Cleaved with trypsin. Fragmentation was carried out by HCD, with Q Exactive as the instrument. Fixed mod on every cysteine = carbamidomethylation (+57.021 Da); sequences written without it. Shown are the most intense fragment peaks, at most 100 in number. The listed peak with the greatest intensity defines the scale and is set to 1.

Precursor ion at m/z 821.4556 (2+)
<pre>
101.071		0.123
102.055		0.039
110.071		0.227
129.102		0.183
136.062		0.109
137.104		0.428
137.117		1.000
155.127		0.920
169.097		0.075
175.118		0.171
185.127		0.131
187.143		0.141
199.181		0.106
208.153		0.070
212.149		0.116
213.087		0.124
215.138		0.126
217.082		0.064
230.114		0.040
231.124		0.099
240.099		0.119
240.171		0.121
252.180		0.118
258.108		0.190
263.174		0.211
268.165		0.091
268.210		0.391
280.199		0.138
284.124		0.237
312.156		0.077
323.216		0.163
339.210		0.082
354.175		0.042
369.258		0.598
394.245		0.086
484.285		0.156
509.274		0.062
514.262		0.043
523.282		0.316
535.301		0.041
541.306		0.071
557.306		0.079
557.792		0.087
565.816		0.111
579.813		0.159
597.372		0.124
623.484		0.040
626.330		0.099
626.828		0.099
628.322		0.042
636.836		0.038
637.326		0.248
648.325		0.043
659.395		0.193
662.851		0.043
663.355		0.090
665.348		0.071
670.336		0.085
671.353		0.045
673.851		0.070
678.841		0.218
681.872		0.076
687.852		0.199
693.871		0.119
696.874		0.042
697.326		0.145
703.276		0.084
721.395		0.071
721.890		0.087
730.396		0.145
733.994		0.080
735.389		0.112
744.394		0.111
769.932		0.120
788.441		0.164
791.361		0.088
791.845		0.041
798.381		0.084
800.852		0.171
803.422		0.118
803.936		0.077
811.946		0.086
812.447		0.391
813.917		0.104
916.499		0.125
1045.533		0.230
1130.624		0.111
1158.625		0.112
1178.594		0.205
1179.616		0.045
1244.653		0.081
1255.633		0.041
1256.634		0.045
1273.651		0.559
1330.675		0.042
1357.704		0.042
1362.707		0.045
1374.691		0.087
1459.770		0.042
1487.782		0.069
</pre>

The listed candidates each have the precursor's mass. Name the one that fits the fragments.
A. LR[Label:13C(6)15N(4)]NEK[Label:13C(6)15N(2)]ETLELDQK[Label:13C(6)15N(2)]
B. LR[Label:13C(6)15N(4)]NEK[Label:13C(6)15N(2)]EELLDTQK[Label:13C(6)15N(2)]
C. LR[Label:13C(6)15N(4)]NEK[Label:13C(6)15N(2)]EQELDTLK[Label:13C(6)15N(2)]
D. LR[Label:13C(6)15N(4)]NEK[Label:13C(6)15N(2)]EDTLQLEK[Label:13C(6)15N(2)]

C

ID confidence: 99%
Peaks accounted for: {"y1": 155.127, "y2": 268.210, "y3": 369.258, "y4": 484.285, "y5": 597.372, "y11": 1362.707, "b2": 280.199, "b3": 394.245, "b4": 523.282, "b5": 659.395, "b6": 788.441, "b7": 916.499, "b8": 1045.533, "b9": 1158.625, "b9++": 579.813, "b10": 1273.651, "b10++": 637.326, "b11": 1374.691, "b11++": 687.852, "b12": 1487.782, "b12++": 744.394, "y1-H2O": 137.117, "b2-NH3": 263.174, "b8-H2O++": 514.262, "b10-H2O": 1255.633, "b10-NH3": 1256.634, "b10-H2O++": 628.322, "b11-H2O++": 678.841, "b12-H2O++": 735.389, "a9": 1130.624, "prec-H2O++": 812.447, "internal-TL-CO": 187.143, "internal-TL": 215.138, "internal-DT": 217.082, "internal-EQ-CO": 230.114, "internal-EQ-H2O": 240.099, "internal-EQ": 258.108, "immonium Q": 101.071, "immonium E": 102.055}